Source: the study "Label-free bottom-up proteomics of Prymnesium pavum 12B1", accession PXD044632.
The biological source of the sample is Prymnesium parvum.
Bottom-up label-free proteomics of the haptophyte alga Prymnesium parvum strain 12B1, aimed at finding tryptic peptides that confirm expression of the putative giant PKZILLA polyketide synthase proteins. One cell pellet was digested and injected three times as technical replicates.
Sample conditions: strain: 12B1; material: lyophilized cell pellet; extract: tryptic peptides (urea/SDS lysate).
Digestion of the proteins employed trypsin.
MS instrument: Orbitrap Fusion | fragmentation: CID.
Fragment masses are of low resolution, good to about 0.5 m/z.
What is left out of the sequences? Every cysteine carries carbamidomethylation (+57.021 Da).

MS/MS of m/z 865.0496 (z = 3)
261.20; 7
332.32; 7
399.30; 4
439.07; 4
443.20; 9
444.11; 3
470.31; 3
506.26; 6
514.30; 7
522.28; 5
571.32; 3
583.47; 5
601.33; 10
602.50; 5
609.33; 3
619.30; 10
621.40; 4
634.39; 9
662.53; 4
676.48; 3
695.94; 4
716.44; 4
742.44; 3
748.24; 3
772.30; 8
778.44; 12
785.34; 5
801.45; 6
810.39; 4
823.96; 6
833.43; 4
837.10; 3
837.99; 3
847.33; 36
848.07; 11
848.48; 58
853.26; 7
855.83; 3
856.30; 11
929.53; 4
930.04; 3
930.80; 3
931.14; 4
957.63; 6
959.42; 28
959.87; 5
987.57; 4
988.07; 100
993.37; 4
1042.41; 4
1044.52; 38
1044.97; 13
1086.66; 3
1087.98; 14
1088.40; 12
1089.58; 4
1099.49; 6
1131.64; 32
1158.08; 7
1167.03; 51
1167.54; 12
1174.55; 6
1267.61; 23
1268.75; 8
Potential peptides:
  FLASSIGGDVCYGEGSYHSSTGDVK (0.99)
Mods: only the fixed ones | Molecular formula: C111H165N29O41S | Calculated monoisotopic mass: 2592.1438 Da | Bonds covered: 12 of 24 | Protein match: Beta-glucosidase (AB1Y20_018712, A0AB34JPX0)
Peaks accounted for: 993.37 -> y9; 662.53 -> y13(2+); 823.96 -> y15(2+); 931.14 -> y17(2+); 959.42 -> y18(2+); 988.07 -> y19(2+); 1044.52 -> y20(2+); 1087.98 -> y21(2+); 1131.64 -> y22(2+); 1167.03 -> y23(2+); 778.44 -> y23(3+); 261.20 -> b2; 332.32 -> b3; 506.26 -> b5; 619.30 -> b6; 676.48 -> b7; 848.48 -> b9; 1174.55 -> b23(2+); 601.33 -> b6-H2O; 929.53 -> b10-H2O; 602.50 -> b6-H2O M+1